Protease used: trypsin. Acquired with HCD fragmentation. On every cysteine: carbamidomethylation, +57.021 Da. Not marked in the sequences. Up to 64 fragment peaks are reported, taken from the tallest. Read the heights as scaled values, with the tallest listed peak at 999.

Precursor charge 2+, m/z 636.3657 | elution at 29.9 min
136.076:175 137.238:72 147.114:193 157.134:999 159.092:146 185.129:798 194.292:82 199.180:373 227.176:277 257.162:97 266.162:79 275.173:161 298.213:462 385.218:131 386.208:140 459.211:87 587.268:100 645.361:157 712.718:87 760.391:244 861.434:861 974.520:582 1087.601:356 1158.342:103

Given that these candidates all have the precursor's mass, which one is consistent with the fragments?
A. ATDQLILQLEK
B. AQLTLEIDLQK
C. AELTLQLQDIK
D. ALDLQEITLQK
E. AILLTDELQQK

AILLTDELQQK (E).

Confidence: very high, 99%
Fragment ions: a2 157.13; y7 861.43; b2 185.13; y8 974.52; b3 298.21; int. IL-28 199.18; y9 1087.60; int. IL 227.18; y6 760.39; y1 147.11; y2 275.17; y5 645.36; y3-17 386.21; y2-18 257.16; int. LTDE 459.21